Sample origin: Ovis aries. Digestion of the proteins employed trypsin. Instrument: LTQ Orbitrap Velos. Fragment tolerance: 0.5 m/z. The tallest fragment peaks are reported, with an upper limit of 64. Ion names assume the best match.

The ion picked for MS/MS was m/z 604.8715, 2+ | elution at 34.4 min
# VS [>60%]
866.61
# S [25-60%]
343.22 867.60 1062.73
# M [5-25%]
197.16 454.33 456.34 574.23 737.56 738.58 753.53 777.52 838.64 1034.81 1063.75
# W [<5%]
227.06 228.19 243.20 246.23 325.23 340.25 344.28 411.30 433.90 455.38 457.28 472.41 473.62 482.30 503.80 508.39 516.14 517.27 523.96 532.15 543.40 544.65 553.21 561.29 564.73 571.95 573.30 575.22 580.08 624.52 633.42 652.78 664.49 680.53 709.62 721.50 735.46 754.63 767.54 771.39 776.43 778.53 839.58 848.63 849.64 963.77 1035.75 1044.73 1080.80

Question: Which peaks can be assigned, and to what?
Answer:
246.23 y2 +VK
343.22 y3 +P
472.41 y4 +E
753.53 y7 +PAL
456.34 b4
624.52 b6 +PA
737.56 b7 +L
866.61 b8 +E
963.77 b9 +P
1062.73 b10 +V
325.23 y3-H2O
454.33 y4-H2O
735.46 y7-H2O
848.63 b8-H2O
1044.73 b10-H2O
838.64 a8
457.28 b4 iso1
738.58 b7 iso1
754.63 y7 iso1
867.60 b8 iso1
1063.75 b10 iso1

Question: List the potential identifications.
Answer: VSIRPALEPVK
Posterior probability: 99%

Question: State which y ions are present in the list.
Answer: y2, y3, y4 and y7.

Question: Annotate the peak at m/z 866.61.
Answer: The signal at m/z 866.61 corresponds to b8, namely the first 8 residues (VSIRPALE), charge 1+.